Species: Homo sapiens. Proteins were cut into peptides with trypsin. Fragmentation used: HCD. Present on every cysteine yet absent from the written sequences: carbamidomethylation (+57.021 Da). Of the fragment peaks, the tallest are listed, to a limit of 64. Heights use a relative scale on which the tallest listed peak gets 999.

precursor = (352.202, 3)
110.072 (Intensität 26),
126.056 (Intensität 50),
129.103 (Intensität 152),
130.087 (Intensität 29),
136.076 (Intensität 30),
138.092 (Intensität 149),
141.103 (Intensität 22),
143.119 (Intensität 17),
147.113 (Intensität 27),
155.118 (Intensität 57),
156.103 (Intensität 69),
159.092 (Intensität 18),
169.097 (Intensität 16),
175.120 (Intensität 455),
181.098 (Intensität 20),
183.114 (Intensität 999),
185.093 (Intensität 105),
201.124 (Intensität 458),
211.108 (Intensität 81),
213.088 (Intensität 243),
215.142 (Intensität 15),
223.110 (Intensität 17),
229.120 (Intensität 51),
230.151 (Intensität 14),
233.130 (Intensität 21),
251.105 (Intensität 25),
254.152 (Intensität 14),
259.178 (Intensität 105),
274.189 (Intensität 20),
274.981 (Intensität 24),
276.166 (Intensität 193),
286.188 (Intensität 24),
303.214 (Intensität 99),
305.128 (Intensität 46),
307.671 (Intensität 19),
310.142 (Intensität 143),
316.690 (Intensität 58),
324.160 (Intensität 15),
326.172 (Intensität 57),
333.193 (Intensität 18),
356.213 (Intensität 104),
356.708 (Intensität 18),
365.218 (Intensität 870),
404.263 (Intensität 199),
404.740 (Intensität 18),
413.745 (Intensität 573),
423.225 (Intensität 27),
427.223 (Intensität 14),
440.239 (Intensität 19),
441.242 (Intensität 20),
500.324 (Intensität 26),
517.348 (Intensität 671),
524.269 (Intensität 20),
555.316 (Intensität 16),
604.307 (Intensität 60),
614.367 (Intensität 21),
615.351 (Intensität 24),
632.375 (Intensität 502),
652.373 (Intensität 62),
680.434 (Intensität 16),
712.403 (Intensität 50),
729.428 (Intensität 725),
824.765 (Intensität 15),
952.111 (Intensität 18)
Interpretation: EVPPDLTKR - secure
Modified residues: none
Calculated monoisotopic mass: 1053.5819 Da
Intensity explained: 74%
Cleavages seen: 7 of 8
Species: Homo sapiens
Measured neutral mass: 1053.584 Da
What each peak is:
y1 175.120
internal PD-CO 185.093
a2 201.124
b2-H2O 211.108
internal PD 213.088
b2 229.120
internal TK 230.151
y4^2+ 259.178
y7^3+ 276.166
y2-NH3 286.188
y2 303.214
internal PPD 310.142
y5^2+ 316.690
b3 326.172
y6-H2O^2+ 356.213
y6-NH3^2+ 356.708
y6^2+ 365.218
y3 404.263
y7-H2O^2+ 404.740
y7^2+ 413.745
b4 423.225
internal PDLT 427.223
y4-NH3 500.324
y4 517.348
internal PDLTK 555.316
y5-H2O 614.367
y5-NH3 615.351
y5 632.375
internal PPDLTK 652.373
y6-NH3 712.403
y6 729.428